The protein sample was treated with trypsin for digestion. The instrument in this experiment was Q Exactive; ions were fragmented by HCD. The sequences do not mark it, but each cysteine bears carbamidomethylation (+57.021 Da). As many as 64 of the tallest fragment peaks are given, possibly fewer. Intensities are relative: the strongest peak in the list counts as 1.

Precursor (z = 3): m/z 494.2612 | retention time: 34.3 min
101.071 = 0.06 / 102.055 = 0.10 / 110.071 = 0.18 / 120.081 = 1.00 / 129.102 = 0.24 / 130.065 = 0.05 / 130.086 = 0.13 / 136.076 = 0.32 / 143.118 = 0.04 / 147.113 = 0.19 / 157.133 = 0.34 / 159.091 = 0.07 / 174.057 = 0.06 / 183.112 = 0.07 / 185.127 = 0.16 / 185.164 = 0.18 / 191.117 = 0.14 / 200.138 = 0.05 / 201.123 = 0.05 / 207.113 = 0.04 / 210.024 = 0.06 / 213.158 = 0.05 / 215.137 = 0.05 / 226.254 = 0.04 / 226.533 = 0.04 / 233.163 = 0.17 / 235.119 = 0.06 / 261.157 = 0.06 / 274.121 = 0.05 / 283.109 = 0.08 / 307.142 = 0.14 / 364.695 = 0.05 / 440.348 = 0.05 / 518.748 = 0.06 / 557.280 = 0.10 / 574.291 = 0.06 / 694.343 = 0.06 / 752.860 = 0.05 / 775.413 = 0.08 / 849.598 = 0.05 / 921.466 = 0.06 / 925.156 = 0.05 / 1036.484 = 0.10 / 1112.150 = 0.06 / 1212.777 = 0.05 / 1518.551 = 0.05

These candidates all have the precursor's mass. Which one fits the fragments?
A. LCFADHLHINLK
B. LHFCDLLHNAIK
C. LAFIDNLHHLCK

Option C.

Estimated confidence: 99%
Explained peaks: 110.071 = imm. H, 120.081 = imm. F, 129.102 = y1-H2O, 130.086 = y1-NH3, 147.113 = y1, 157.133 = a2, 185.127 = b2, 233.163 = internal FI-CO, 261.157 = internal FI, 274.121 = internal LC, 307.142 = y2, 518.748 = y8++, 557.280 = y4, 694.343 = y5, 921.466 = y7, 1036.484 = y8